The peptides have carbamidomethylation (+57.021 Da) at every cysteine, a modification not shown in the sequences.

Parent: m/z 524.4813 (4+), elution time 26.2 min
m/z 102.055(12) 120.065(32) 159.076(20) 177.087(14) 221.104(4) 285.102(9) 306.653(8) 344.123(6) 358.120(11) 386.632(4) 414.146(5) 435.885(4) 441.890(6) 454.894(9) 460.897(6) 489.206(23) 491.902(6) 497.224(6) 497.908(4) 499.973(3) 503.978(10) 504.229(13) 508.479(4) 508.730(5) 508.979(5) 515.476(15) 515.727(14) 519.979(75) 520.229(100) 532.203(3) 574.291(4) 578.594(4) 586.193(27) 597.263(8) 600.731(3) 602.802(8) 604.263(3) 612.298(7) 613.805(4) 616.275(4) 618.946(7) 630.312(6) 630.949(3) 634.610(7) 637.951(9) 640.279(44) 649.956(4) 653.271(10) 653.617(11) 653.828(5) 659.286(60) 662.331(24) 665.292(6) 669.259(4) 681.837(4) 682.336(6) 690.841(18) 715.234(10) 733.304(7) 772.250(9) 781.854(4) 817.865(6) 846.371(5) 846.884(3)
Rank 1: M(ox)HEGDEGPGHHHKPGLGEGT (99%)
Modified residues: oxidation on M1
Calculated monoisotopic mass: 2093.8973 Da
Precursor mass error: -0.6 ppm
Source protein: Protein S100-A9 (S100A9, P06702)
Protein positions: 94-113
Organism: Homo sapiens
Observed mass: 2093.896 Da
Order taken from the database: G4-D5, G9-H10, P14-G17
Peak identities: y1-H2O at 102.055, y1 at 120.065, y2-H2O at 159.076, y2 at 177.087, b2-CH4SO at 221.104, b2 at 285.102, b6++ at 358.120, b7++ at 386.632, b3 at 414.146, y13+++ at 441.890, y14+++ at 460.897, b13+++ at 489.206, parent-CH4SO++++ at 508.479, parent-CH4SO++++ isotope at 508.730, parent-CH4SO++++ 2nd isotope at 508.979, parent-H2O++++ at 519.979, parent-NH3++++ at 520.229, b10++ at 532.203, b5 at 586.193, b17+++ at 597.263, b11++ at 600.731, y7-H2O at 612.298, y12++ at 613.805, y7 at 630.312, b18+++ at 640.279, y19+++ at 649.956, b19+++ at 659.286, y13++ at 662.331, b12++ at 669.259, y14-H2O++ at 681.837, y14-NH3++ at 682.336, y14++ at 690.841, b6 at 715.234, b13++ at 733.304, b7 at 772.250

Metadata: Sample from Homo sapiens. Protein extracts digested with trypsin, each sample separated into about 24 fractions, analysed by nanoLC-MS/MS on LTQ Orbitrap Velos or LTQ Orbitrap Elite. MS/MS fragmentation: HCD.